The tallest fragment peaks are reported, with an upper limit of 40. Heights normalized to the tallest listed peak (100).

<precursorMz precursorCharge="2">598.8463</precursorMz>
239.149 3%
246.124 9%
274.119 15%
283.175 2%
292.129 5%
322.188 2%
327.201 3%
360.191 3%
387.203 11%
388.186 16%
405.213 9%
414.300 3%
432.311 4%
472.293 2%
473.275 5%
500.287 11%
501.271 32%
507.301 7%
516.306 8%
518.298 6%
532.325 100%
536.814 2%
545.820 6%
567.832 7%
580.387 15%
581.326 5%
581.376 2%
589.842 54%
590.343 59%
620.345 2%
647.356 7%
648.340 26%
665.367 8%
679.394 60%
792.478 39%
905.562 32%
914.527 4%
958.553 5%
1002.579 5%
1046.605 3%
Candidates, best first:
1) QYILFPLRF - near certain
Mods: none; Elemental formula: C61H89N13O12; Precursor mass error: +2.2 ppm; Explained intensity: 85%; Backbone bonds with an ion: 6 of 8; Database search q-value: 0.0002; From protein: TELO2-interacting protein 1 homolog (TTI1, O43156); Residues: 50-58; Species: Homo sapiens; Observed mass: 1195.678 Da
Explained peaks: b2-H2O 274.12; b2 292.13; y2 322.19; b3-H2O 387.20; b3-NH3 388.19; b3 405.21; b4-H2O 500.29; b4-NH3 501.27; b8-H2O++ 507.30; b8++ 516.31; b4 518.30; y4 532.33; precursor-H2O++ 589.84; precursor-H2O++ 13C 590.34; b5-H2O 647.36; b5-NH3 648.34; b5 665.37; y5 679.39; y6 792.48; y7 905.56

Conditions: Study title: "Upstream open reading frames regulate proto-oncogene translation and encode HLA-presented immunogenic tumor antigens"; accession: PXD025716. Sample species: Homo sapiens. HLA class I immunoaffinity purification with pan-HLA antibody W6/32 from CD34-enriched progenitor cells; peptides separated on 25 cm PepMap nano-LC column, 90 min gradient, Orbitrap Fusion Lumos, data-dependent top-speed CID, m/z 400–650. Recorded for this sample: material: CD34-enriched hematopoietic progenitor cells from mobilized blood; clinical group: benign (no hematological malignancy); extract: HLA class I peptides (W6/32 immunoaffinity); method: nano-LC-MS/MS, Orbitrap Fusion Lumos, CID, positive. The workflow contained no protease digestion step. How were the ions fragmented? By CID.